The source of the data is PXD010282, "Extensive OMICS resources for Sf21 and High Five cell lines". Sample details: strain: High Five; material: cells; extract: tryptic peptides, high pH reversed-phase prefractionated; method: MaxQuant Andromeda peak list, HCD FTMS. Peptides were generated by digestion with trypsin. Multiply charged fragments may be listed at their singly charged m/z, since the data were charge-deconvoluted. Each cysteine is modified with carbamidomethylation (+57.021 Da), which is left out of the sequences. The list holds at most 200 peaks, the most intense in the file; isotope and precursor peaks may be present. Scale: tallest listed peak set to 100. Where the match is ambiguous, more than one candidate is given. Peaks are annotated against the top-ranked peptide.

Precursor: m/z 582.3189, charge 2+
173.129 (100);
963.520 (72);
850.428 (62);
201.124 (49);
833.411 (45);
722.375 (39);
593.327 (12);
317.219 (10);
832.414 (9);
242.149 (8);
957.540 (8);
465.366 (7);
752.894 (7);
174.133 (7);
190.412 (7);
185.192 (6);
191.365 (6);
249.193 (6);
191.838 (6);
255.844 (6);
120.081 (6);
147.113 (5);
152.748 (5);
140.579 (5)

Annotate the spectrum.
147.11 is y1+ +K; 317.22 is y3+ +GL; 593.33 is y5+ +FE; 722.38 is y6+ +E; 850.43 is y7+ +Q; 963.52 is y8+ +I; 201.12 is b2+ +SI; 832.41 is y7-H2O+; 833.41 is y7-NH3+; 173.13 is a2+; 242.15 is int. IQ; 120.08 is F immonium; 174.13 is a2+ iso1

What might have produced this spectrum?
SIIQEFEGLK (confident)